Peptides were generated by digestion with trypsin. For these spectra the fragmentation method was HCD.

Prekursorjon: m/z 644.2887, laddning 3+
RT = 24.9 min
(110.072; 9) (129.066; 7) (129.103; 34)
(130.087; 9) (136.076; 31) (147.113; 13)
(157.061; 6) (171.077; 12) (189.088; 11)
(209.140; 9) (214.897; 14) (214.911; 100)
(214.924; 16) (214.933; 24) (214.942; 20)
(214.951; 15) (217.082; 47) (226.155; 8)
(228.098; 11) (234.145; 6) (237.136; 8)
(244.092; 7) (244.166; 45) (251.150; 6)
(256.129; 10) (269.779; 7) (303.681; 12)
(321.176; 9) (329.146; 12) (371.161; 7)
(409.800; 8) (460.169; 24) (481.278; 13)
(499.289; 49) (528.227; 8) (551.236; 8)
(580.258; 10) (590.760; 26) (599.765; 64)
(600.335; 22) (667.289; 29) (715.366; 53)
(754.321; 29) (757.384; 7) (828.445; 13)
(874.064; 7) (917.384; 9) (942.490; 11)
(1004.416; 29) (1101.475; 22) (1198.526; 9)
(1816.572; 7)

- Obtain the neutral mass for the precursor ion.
  With 1.00728 as the proton mass, (m/z − 1.00728) × 3 = 1929.844 Da.

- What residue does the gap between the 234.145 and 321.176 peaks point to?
  That is a gap of 87.031, so it matches serine (S) (residue mass 87.032).

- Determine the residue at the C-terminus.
  Lysine, written K.

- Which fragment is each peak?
  129.103: y1-H2O
130.087: y1-NH3
136.076: immonium Y
147.113: y1
157.061: b2-H2O
228.098: b3-H2O
234.145: y2
321.176: y3
329.146: b4-H2O
551.236: y11^2
580.258: y6
590.760: y12-H2O^2
599.765: y12^2
667.289: y7
754.321: y8
917.384: y9
1004.416: y10
1101.475: y11
1198.526: y12

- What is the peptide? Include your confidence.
  SSATVTGEPPSYSSGSDSSK (prob. 0.99)